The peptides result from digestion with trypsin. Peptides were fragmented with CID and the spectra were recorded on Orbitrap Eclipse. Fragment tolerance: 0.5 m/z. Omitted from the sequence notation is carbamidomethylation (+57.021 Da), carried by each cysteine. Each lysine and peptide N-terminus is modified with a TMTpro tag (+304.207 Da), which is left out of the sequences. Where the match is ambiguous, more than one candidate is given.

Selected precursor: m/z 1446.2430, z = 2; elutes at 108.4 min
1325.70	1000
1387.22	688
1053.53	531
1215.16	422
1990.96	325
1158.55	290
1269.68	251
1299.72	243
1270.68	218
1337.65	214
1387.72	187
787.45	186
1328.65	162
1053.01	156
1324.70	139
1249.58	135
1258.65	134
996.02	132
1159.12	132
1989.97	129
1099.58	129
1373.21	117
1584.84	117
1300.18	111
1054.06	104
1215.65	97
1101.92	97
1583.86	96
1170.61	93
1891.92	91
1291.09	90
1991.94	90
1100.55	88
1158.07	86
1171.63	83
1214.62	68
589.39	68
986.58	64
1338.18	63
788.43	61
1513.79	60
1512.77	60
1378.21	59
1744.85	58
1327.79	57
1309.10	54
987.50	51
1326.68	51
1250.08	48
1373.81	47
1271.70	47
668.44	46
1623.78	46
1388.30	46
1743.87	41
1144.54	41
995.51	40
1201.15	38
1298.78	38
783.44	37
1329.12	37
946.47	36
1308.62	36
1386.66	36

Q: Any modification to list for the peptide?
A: None to report.

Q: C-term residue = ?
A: Threonine, T.

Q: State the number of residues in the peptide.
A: 25 residues.

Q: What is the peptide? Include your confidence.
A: FHGPGWLAVGDAACFVDPLLSTGVT, 99%

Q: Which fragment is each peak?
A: 787.45 -> y8, 589.39 -> b2, 986.58 -> b6, 1099.58 -> b7, 1170.61 -> b8, 1269.68 -> b9, 1512.77 -> b12, 1583.86 -> b13, 1743.87 -> b14, 1989.97 -> b16, 995.51 -> b16²⁺, 1053.01 -> b17²⁺, 1158.07 -> b19²⁺, 1214.62 -> b20²⁺, 1386.66 -> b24²⁺, 1298.78 -> a10, 788.43 -> y8+i, 987.50 -> b6+i, 1100.55 -> b7+i, 1171.63 -> b8+i, 1270.68 -> b9+i, 1513.79 -> b12+i, 1584.84 -> b13+i